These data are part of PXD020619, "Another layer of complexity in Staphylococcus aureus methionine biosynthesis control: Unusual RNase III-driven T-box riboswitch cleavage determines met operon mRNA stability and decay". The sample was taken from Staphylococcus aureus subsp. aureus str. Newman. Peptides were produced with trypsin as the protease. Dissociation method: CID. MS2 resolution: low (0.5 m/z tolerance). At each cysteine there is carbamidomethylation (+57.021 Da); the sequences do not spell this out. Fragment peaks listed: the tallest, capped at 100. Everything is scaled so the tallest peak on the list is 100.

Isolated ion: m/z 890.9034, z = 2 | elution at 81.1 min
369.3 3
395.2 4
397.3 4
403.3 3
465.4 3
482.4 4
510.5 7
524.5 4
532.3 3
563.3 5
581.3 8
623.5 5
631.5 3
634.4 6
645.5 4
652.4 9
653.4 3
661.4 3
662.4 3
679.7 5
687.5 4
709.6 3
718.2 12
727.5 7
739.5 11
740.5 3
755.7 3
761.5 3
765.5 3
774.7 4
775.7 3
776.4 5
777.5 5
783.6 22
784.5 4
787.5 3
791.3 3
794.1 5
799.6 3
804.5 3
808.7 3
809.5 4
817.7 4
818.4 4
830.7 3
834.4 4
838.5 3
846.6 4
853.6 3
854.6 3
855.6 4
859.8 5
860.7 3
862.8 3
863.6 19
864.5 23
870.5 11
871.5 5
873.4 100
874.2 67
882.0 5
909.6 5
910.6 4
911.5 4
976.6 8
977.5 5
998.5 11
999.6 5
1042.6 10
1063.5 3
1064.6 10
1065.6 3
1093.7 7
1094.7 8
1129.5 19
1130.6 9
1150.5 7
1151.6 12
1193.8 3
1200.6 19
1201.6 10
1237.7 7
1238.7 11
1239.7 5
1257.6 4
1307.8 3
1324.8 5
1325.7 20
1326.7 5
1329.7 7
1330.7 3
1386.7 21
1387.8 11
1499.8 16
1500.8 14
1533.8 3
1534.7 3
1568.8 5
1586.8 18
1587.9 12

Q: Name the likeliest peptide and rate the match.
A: GHSLGEAMQMSQEFTK
P(correct): 0.99

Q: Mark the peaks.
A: {"y(4)": 524.5, "y(6)": 739.5, "y(7)": 870.5, "y(8)": 998.5, "y(10)": 1200.6, "y(11)": 1329.7, "y(13)": 1499.8, "y(14)": 1586.8, "b(6)": 581.3, "b(8)": 783.6, "b(9)": 911.5, "b(10)": 1042.6, "b(12)": 1257.6, "b(14)": 1533.8, "y(14)-H2O": 1568.8, "b(6)-H2O": 563.3, "b(8)-H2O": 765.5, "b(7) or y(5)": 652.4, "b(11) or y(9)": 1129.5, "y(12) or b(13)": 1386.7, "y(6) isotope": 740.5, "b(8) isotope": 784.5, "y(7) isotope": 871.5, "y(8) isotope": 999.6, "y(10) isotope": 1201.6, "y(11) isotope": 1330.7, "y(13) isotope": 1500.8, "b(14) isotope": 1534.7, "y(14) isotope": 1587.9}

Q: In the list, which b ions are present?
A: b6, b8, b9, b10, b12 and b14.

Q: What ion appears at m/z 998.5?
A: That peak, m/z 998.5, is y(8): the last 8 residues (QMSQEFTK), charge 1+.